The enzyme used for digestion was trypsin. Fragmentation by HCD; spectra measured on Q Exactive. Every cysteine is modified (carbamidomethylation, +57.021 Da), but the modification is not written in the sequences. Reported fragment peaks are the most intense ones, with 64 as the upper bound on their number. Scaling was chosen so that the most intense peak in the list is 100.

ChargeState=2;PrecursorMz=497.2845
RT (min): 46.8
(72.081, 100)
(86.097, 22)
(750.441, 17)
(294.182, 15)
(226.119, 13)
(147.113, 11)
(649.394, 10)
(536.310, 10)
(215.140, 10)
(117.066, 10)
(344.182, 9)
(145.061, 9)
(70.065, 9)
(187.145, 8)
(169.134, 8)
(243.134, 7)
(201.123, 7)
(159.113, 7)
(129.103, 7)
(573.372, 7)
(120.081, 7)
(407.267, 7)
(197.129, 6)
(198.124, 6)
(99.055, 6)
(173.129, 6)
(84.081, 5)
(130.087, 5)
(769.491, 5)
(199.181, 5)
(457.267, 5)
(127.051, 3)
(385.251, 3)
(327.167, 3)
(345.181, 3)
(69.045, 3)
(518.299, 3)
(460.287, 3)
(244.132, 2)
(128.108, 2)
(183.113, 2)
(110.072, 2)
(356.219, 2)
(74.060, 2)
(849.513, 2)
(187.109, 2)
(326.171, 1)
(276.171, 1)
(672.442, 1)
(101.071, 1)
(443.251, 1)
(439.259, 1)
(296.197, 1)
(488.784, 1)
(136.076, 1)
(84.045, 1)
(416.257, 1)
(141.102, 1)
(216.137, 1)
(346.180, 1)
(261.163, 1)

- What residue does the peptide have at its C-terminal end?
  That is lysine (K).

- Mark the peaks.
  {"y1 +K": 147.113, "y2 +F": 294.182, "y3 +L": 407.267, "y4 +E": 536.310, "y5 +I": 649.394, "y6 +T": 750.441, "y7 +V": 849.513, "b2 +GS": 145.061, "b3 +V": 244.132, "b4 +T": 345.181, "y1-18": 129.103, "y1-17": 130.087, "y2-18": 276.171, "y4-18": 518.299, "y7-18^2+": 416.257, "b2-18": 127.051, "b3-18": 226.119, "b4-18": 327.167, "a2": 117.066, "a3": 216.137, "int. SV-28": 159.113, "int. VT-28": 173.129, "int. VT-18": 183.113, "int. SV": 187.109, "int. TI-28": 187.145, "int. TI-18": 197.129, "int. VT": 201.123, "int. TI": 215.140, "int. IE": 243.134, "int. LF": 261.163, "int. TIE-18": 326.171, "int. TIE": 344.182, "int. IEL": 356.219, "int. VTIE": 443.251, "int. TIEL": 457.267, "immonium V": 72.081, "immonium T": 74.060, "immonium E-18": 84.045, "immonium K-17": 84.081, "immonium L/I": 86.097, "immonium F": 120.081}

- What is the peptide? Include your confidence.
  GSVTIELFK - 99%

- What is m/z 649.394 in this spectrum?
  The ion y5 gives the peak at m/z 649.394; it corresponds to the last 5 residues (IELFK), charge 1+.

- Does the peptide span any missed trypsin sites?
  It has none.